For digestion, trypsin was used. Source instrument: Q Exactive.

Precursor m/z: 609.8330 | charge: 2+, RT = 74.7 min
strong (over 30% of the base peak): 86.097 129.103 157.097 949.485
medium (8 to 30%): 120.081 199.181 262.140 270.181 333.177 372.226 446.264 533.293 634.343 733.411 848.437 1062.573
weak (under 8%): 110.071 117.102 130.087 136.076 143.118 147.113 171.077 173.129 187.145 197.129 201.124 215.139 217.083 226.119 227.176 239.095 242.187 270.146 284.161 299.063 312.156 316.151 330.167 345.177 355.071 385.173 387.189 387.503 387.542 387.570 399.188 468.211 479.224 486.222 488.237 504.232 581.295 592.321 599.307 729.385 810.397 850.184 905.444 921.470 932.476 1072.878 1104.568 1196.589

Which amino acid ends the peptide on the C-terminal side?
The residue is lysine (K).

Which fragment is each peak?
Imm-L/I 86.097, a1 129.103, y1-17 130.087, y1 147.113, b1 157.097, VT-28 internal 173.129, IT-28 internal 187.145, IT-18 internal 197.129, VT internal 201.124, IT internal 215.139, TD internal 217.083, a2 242.187, y2 262.140, b2 270.181, ITD-18 internal 312.156, y3-17 316.151, ITD internal 330.167, y3 333.177, SIAD internal 387.189, y4 446.264, y5 533.293, y6 634.343, y7 733.411, y8 848.437, y9 949.485, y10 1062.573

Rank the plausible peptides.
#1 [+43.0058]-LITDVTSIADK | 90%

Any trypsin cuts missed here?
Count: 0.

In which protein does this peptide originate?
BMP family ABC transporter substrate-binding protein (FUT82_05920, A0AAE6IST1, Treponema phagedenis), residues 46 to 56; the same sequence is also encoded elsewhere (other genes: 1).

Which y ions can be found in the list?
y1, y2, y3, y4, y5, y6, y7, y8, y9 and y10.

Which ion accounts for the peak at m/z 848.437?
At m/z 848.437 the ion is y8, which denotes the last 8 residues (DVTSIADK), charge 1+.